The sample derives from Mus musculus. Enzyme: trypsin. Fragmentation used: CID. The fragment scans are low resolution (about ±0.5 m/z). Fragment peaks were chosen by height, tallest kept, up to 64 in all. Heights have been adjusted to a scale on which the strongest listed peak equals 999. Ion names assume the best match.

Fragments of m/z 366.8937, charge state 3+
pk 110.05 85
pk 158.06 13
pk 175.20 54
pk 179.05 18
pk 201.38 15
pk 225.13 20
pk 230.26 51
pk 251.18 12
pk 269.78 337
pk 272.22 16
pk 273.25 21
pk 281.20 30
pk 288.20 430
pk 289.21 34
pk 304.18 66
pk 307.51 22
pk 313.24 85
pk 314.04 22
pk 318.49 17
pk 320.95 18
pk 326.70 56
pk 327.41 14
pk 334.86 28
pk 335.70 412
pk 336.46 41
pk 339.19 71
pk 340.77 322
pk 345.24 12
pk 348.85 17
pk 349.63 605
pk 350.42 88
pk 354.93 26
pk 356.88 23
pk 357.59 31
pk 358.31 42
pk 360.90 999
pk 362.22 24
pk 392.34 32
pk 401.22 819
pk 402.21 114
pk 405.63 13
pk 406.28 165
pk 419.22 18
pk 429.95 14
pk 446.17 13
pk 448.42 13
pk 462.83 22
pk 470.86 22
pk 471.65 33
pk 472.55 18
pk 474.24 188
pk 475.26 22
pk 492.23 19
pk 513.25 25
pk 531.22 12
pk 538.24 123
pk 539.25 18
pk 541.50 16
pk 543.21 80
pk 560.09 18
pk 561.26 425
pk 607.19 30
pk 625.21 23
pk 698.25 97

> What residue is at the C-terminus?
Arginine, R.

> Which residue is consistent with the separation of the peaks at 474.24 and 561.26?
Gap of 87.02 observed, consistent with residue mass 87.03 for serine (S).

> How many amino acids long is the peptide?
7 residues in total.

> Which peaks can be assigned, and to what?
175.20 = y1 +R, 288.20 = y2 +I, 401.22 = y3 +I, 538.24 = y4 +H, 269.78 = y4 2+, 625.21 = y5 +S, 313.24 = y5 2+, 474.24 = b2 +[TMT6plex]-MI, 561.26 = b3 +S, 698.25 = b4 +H, 349.63 = b4 2+, 406.28 = b5 2+ +I, 462.83 = b6 2+ +I, 543.21 = b3-H2O, 340.77 = b4-H2O 2+, 110.05 = Imm-H, 402.21 = y3 iso1, 475.26 = b2 iso1, 539.25 = y4 iso1

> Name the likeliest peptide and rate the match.
[TMT6plex]-MISHIIR - near certain

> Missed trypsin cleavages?
None present.

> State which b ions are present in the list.
b2, b3, b4, b5 and b6.

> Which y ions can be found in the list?
y1, y2, y3, y4 and y5.

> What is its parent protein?
Ras-specific guanine nucleotide-releasing factor 1 (Rasgrf1, P27671), residues 1209 to 1215 (other genes whose proteins hold it: 2).